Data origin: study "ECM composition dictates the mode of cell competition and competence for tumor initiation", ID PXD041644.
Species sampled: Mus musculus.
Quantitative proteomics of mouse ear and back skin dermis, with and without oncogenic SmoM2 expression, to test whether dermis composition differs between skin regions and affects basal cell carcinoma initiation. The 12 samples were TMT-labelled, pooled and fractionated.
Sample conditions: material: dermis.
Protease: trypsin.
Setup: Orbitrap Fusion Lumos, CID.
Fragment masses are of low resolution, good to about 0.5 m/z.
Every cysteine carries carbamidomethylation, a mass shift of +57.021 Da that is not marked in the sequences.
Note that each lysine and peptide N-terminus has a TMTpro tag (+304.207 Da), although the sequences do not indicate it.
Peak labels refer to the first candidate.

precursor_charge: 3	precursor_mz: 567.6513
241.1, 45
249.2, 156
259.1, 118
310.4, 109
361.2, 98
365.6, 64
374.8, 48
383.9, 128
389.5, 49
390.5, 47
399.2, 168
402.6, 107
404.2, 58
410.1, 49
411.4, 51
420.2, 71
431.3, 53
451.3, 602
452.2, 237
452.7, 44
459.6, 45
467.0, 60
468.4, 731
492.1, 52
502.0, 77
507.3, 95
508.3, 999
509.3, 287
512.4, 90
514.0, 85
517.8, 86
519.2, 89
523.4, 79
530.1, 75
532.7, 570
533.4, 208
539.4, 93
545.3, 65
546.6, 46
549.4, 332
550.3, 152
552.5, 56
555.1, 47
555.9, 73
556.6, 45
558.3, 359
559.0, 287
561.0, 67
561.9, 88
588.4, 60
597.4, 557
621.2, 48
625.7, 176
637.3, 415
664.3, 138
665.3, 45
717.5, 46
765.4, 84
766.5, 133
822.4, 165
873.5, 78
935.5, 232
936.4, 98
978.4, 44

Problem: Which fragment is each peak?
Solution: 451.3 -> y1 +K | 508.3 -> y2 +G | 637.3 -> y3 +E | 766.5 -> y4 +E | 383.9 -> y4²⁺ | 519.2 -> y7²⁺ +TGL | 664.3 -> b3 +MEV | 765.4 -> b4 +T | 822.4 -> b5 +G | 935.5 -> b6 +L | 468.4 -> b6²⁺ | 532.7 -> b7²⁺ +E | 597.4 -> b8²⁺ +E | 625.7 -> b9²⁺ +G | 588.4 -> b8-H2O²⁺ | 561.9 -> p-H2O³⁺ | 452.2 -> y1 M+1 | 509.3 -> y2 M+1 | 665.3 -> b3 M+1 | 936.4 -> b6 M+1

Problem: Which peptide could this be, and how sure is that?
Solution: MEVTGLEEGK
Confidence: 99%

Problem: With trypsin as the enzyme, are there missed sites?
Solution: None.

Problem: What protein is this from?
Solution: Titin (Ttn, A2ASS6), residues 15435 to 15444.

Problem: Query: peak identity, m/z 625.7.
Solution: The m/z 625.7 peak is b9²⁺, meaning the first 9 residues (MEVTGLEEG), charge 2+.

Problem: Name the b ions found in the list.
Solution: b3, b4, b5, b6, b7, b8 and b9.